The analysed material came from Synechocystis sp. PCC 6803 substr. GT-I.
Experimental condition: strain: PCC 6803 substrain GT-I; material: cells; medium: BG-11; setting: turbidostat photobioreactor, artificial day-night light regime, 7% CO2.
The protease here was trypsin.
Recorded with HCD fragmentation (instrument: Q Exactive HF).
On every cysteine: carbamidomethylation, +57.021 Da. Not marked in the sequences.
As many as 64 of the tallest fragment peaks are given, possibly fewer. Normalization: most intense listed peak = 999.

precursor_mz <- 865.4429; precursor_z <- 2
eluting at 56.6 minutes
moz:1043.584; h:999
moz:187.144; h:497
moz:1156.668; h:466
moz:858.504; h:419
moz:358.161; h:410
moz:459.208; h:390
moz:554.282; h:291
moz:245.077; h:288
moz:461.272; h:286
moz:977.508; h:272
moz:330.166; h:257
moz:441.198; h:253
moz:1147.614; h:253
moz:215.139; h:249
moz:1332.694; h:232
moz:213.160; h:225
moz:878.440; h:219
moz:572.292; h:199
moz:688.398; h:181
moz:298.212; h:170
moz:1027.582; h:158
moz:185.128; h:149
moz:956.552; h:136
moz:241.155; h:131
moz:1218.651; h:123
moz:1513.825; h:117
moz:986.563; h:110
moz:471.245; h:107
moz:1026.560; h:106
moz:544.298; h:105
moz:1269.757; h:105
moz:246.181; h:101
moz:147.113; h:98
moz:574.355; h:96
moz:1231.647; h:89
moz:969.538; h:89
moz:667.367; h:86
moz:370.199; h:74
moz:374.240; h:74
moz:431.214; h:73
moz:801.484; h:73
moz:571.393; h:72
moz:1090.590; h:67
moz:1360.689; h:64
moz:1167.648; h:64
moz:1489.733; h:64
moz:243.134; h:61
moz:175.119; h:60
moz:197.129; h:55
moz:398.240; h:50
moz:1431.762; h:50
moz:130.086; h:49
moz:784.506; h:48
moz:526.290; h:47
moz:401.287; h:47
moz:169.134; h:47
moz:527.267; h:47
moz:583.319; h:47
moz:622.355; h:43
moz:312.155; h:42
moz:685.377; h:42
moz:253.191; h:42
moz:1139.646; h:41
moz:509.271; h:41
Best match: [Delta:H(2)C(2)]-TLEEGM[Oxidation]AGDNVGLLLR - doubtful, 35%
Assignments: 213.160 a2, 1027.582 y10, 956.552 y9, 241.155 b2, 1231.647 y12, 370.199 b3, 571.393 y5, 1360.689 y13, 1167.648 y12-CH4SO, 1489.733 y14, 175.119 y1, 784.506 y7, 401.287 y3